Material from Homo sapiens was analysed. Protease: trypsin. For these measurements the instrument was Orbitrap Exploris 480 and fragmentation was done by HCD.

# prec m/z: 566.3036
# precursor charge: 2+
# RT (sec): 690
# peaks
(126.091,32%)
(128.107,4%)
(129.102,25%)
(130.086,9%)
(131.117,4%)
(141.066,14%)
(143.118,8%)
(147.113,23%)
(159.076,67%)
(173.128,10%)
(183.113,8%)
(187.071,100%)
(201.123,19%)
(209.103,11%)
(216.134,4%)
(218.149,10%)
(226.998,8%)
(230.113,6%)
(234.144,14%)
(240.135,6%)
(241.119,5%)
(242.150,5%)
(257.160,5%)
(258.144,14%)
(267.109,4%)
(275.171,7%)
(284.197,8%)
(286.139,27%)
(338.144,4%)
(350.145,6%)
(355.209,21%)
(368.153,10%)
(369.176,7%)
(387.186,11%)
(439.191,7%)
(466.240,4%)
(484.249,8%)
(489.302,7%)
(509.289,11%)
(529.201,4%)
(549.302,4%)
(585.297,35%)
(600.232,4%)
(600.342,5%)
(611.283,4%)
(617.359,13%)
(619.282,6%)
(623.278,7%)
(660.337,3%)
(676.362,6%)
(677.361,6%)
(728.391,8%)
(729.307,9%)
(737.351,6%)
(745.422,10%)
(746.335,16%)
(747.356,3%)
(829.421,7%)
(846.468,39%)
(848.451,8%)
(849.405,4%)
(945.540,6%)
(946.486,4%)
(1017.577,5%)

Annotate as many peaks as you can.
147.113 (y1 +K) | 275.171 (y2 +Q) | 489.302 (y4 +TI) | 617.359 (y5 +Q) | 745.422 (y6 +Q) | 846.468 (y7 +T) | 945.540 (y8 +V) | 187.071 (b2 +GE) | 286.139 (b3 +V) | 387.186 (b4 +T) | 129.102 (y1-H2O) | 130.086 (y1-NH3) | 257.160 (y2-H2O) | 728.391 (y6-NH3) | 369.176 (b4-H2O) | 159.076 (a2) | 258.144 (a3) | 173.128 (int VT-CO) | 183.113 (int VT-H2O) | 201.123 (int VT) | 230.113 (int TQ) | 242.150 (int IQ)

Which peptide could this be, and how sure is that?
GEVTQQTIQK 0.99

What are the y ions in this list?
y1, y2, y4, y5, y6, y7 and y8.

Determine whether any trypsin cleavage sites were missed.
There are none.